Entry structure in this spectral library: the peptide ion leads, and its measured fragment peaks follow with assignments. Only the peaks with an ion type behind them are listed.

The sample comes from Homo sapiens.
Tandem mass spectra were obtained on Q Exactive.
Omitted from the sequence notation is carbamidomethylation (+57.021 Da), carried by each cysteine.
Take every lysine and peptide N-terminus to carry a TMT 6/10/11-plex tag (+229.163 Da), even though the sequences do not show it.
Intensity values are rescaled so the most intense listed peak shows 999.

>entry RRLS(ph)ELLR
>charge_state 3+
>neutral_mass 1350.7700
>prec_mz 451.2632
Product m/z;Int.;Annotation
102.06;50;immonium E
112.09;321;immonium R-NH3
157.11;86;y1-H2O
158.09;229;y1-NH3
175.12;999;y1
230.17;527;intact tag
263.18;56;b2-NH3²⁺
271.18;62;y2-NH3
271.69;45;b2²⁺
288.20;94;y2
362.74;73;b4-H3PO4²⁺
386.27;53;b1
401.29;180;y3
418.60;263;precursor-H3PO4³⁺
418.94;290;precursor-H3PO4³⁺+i
427.26;81;b5-H3PO4²⁺
512.32;71;y4-H2O
530.33;61;y4
599.35;129;y5-H3PO4
712.43;53;y6-H3PO4
$$$$
Confidence: 0.99

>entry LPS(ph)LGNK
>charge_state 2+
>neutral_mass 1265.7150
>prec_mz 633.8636
Product m/z;Int.;Annotation
230.17;999;intact tag
315.26;383;a1
343.25;557;b1
376.28;228;y1
490.32;23;y2
509.33;52;b3-H3PO4
530.31;55;y3-NH3
547.34;86;y3
584.88;219;precursor-H3PO4²⁺
660.43;47;y4
729.45;29;y5-H3PO4
826.50;244;y6-H3PO4
$$$$
Confidence: 0.99

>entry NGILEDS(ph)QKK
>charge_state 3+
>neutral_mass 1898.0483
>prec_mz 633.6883
Product m/z;Int.;Annotation
102.06;42;immonium E
230.17;999;intact tag
316.22;47;a1
344.21;166;b1
367.27;37;y2²⁺
376.28;400;y1
401.24;164;b2
431.30;73;y3²⁺
465.81;116;y4-H3PO4²⁺
486.32;120;a3
514.32;222;b3
523.32;33;y5-H3PO4²⁺
587.85;33;y6-H3PO4²⁺
601.03;453;precursor-H3PO4³⁺
627.40;112;b4
628.39;45;b4+i
644.39;33;y7-H3PO4²⁺
756.45;98;b5
871.47;163;b6
940.50;49;b7-H3PO4
$$$$
Confidence: 0.99

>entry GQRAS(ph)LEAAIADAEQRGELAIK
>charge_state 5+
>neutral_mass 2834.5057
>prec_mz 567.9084
Product m/z;Int.;Annotation
102.06;50;immonium E
157.13;133;int AI-CO
159.08;45;int AD-CO
185.13;42;int AI
187.07;59;int AD
201.09;27;int EA
230.17;209;intact tag
245.18;12;y2²⁺
258.11;11;int EQ
300.15;23;int IAD
359.25;26;y1-NH3
376.28;999;y1
412.75;24;b6-H3PO4²⁺
471.23;29;int EQRG
477.27;11;b7-H3PO4²⁺
489.36;380;y2
512.79;36;b8-H3PO4²⁺
526.26;22;b7²⁺
560.40;127;y3
561.78;34;b8²⁺
572.36;23;y8²⁺
597.30;72;b9²⁺
604.85;11;b10-H3PO4²⁺
636.88;11;y9²⁺
672.40;25;y10²⁺
673.48;22;y4
729.91;12;y11²⁺
765.43;13;y12²⁺
$$$$
Confidence: 0.99